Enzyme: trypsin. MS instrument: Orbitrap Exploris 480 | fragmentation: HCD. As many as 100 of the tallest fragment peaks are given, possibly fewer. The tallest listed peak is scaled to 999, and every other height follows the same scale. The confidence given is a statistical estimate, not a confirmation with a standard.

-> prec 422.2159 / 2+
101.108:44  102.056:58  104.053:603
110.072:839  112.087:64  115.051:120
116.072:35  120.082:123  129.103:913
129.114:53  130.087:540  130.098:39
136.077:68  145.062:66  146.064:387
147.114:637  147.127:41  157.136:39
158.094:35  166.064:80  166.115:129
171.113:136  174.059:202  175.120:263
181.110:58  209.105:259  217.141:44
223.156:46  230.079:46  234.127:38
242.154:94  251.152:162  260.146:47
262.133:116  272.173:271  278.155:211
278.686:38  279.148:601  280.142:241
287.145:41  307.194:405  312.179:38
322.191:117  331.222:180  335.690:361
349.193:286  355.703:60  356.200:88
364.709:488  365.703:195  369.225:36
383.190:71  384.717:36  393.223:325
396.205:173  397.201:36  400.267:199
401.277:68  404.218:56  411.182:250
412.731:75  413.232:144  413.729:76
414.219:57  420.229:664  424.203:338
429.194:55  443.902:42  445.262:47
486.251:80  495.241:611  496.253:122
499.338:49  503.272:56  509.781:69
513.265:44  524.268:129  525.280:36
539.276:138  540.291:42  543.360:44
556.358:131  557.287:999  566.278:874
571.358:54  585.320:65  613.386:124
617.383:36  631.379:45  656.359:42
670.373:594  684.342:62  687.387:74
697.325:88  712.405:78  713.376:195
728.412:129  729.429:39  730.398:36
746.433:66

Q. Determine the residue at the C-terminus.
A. Residue: lysine (K).

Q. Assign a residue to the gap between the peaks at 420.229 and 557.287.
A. Observed 137.058, residue mass 137.059, matched to histidine (H).

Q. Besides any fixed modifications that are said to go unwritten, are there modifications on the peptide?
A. Reportable modification: yes; acetylation on the N-terminus.

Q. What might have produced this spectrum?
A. [Acetyl]-MIHAAMK
Posterior probability: 99%

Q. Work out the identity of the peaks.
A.
147.114  y1 +K
278.155  y2 +M
349.193  y3 +A
420.229  y4 +A
557.287  y5 +H
279.148  y5^2
670.373  y6 +I
335.690  y6^2
174.059  b1 +[Acetyl]-M
287.145  b2 +I
424.203  b3 +H
495.241  b4 +A
566.278  b5 +A
697.325  b6 +M
129.103  y1-18
130.087  y1-17
260.146  y2-18
146.064  a1
396.205  a3
181.110  internal-HA-28
209.105  internal-HA
223.156  internal-IH-28
251.152  internal-IH
280.142  internal-HAA
322.191  internal-IHA
411.182  internal-HAAM
101.108  immonium K
104.053  immonium M
110.072  immonium H

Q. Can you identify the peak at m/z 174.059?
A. The peak at m/z 174.059 is b1: the first residue (M), charge 1+.

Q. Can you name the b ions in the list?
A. b1, b2, b3, b4, b5 and b6.